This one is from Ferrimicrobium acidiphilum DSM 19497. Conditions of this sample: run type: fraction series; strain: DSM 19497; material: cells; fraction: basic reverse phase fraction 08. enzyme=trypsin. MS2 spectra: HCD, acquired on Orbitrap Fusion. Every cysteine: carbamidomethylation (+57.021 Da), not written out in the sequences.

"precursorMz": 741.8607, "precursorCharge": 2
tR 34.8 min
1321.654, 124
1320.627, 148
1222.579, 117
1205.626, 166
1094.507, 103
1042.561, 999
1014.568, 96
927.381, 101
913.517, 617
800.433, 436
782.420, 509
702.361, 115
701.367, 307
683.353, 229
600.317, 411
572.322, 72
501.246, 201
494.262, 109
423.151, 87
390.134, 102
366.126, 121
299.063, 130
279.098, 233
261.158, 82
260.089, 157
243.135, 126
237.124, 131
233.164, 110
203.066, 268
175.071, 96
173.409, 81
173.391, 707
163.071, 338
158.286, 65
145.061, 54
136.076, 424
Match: TYVHVTVLEYDSG
Confidence: confident, 99%
Modifications: none
Error: +2.0 ppm
Explained intensity: 73%
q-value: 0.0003
Source protein: Uncharacterized protein (FEAC_24950, A0A0D8FU75)
Specificity: one end was not made by the enzyme
Order taken from the database: T1-H4, S12-G13
Identified fragments:
m/z 163.07: y2
m/z 501.25: b4
m/z 600.32: b5
m/z 701.37: b6
m/z 800.43: b7
m/z 913.52: b8
m/z 1042.56: b9
m/z 1205.63: b10
m/z 145.06: y2-H2O
m/z 260.09: y3-H2O
m/z 423.15: y4-H2O
m/z 683.35: b6-H2O
m/z 782.42: b7-H2O
m/z 237.12: a2
m/z 572.32: a5
m/z 1014.57: a9
m/z 175.07: int. DS-CO
m/z 203.07: int. DS
m/z 243.14: int. LE
m/z 279.10: int. YD
m/z 136.08: immonium Y